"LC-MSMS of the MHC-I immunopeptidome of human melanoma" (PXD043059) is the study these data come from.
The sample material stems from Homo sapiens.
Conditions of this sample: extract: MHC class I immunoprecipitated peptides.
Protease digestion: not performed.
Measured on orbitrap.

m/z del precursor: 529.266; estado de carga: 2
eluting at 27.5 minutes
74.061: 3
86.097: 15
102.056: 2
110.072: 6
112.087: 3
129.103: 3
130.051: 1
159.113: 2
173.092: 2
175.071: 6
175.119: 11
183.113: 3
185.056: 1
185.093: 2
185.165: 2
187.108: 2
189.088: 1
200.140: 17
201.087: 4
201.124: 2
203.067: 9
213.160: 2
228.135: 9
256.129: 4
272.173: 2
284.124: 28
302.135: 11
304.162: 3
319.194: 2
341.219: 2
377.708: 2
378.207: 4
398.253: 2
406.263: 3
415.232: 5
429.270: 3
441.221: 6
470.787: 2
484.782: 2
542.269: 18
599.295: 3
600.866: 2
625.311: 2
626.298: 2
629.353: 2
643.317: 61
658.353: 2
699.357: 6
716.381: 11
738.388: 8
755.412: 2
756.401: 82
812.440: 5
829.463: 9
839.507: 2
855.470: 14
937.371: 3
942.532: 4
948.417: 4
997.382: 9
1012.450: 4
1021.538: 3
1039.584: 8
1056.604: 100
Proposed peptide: DSVLTTHER
Confidence: firm
Other possibilities: nothing close
Elemental formula: C43H72N14O17
Monoisotopic mass: 1056.5200 Da
Explained intensity: 53%
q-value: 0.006
From protein: Large ribosomal subunit protein mL48 (MRPL48, Q96GC5)
Measured neutral mass: 1056.517 Da
Order taken from the database: D1-S2
Assigned peaks: 74.061 immonium T; 86.097 immonium L/I; 102.056 immonium E; 110.072 immonium H; 112.087 immonium R-NH3; 159.113 internal SV-CO; 175.071 a2; 175.119 y1; 185.056 b2-H2O; 185.165 internal VL-CO; 187.108 internal SV; 203.067 b2; 213.160 internal VL; 284.124 b3-H2O; 302.135 b3; 304.162 y2; 441.221 y3; 542.269 y4; 625.311 y5-H2O; 643.317 y5; 738.388 y6-H2O; 756.401 y6; 855.470 y7